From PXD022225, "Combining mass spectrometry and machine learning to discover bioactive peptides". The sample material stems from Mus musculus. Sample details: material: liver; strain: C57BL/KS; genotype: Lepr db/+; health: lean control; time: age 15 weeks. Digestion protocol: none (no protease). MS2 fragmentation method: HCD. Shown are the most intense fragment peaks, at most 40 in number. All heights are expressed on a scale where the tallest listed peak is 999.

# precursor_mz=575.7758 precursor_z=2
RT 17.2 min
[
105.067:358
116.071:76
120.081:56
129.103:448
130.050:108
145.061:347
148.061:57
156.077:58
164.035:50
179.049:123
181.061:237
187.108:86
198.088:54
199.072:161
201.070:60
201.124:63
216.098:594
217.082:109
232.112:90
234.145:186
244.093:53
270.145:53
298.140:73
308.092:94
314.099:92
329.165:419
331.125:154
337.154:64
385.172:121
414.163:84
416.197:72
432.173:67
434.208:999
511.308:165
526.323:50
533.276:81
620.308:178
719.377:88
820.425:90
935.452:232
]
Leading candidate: SQDTVSVPCKS
Confidence in the match: 0.99
Modified residues: none; Molecular formula: C46H79N13O19S; Monoisotopic mass: 1149.5336 Da; Share of listed intensity explained: 62%; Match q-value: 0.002; Neutral mass: 1149.537 Da; Order not fixed by the main ion series: S1-Q2, K10-S11
What each peak is: 434.208 y4+, 216.098 b2+, 329.165 int PCK, 935.452 y9+, 234.145 y2+, 620.308 y6+, 199.072 b2-NH3+, 331.125 b3+, 217.082 int DT, 314.099 b3-NH3+, 820.425 y8+, 232.112 int CK, 719.377 y7+, 187.108 int VS, 414.163 b4-H2O+, 533.276 y5+, 416.197 y4-H2O+, 432.173 b4+, 337.154 y3+, 201.124 int TV, 201.070 int PC, 198.088 b2-H2O+, 244.093 int QD